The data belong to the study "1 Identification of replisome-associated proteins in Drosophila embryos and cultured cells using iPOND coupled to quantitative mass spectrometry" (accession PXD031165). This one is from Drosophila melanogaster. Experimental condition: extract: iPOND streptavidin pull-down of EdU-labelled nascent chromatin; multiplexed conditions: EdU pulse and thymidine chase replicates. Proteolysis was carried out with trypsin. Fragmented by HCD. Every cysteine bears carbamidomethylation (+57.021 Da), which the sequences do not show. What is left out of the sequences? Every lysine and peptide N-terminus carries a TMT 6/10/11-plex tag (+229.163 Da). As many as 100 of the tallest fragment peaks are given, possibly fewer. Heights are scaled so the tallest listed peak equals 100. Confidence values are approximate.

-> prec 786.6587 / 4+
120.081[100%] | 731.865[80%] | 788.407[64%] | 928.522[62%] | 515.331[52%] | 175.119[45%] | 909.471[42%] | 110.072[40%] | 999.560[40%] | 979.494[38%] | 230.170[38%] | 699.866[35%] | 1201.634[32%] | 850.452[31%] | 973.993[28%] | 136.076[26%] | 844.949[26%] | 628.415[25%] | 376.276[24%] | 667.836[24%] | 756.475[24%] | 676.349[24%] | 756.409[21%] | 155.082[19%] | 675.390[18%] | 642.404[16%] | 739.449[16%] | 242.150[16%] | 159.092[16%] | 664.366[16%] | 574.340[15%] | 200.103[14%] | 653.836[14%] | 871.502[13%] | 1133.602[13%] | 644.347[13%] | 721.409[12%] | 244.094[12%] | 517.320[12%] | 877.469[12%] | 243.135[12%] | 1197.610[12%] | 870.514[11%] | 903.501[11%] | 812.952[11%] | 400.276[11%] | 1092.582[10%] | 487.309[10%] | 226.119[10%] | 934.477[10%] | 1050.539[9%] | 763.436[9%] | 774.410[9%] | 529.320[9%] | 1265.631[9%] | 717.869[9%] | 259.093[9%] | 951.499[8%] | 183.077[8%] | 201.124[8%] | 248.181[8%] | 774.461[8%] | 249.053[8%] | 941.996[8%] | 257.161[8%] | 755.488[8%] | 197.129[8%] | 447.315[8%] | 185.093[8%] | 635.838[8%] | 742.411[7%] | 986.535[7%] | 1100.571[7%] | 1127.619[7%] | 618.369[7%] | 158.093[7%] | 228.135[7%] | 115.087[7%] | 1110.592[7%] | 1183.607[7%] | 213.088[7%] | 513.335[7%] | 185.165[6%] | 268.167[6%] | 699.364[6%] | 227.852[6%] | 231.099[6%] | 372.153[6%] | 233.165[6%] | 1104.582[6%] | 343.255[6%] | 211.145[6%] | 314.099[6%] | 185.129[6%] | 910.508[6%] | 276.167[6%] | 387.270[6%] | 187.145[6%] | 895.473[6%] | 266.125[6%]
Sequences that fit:
- AVEILDDDTFLGSETNGNLFVCQK (strong, 90%)
Chemical formula: C132[13C]8H221N31[15N]2O46S | Matched intensity: 17% | Backbone bonds with an ion: 10 of 23 | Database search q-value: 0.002 | Protein: DNA damage-binding protein 1 (pic, Q9XYZ5) | Taxon: Drosophila melanogaster | Precursor neutral mass: 3142.606 Da | Residues whose order the peaks leave open: A1-V2, T9-L19, C22-Q23
Fragment ions:
120.081	imm. F
230.170	whole tag
376.276	y1
400.276	b2
487.309	y2-NH3
529.320	b3
642.404	b4
664.366	y3
755.488	b5
763.436	y4
870.514	b6
910.508	y5
1100.571	b8
1183.607	b9-H2O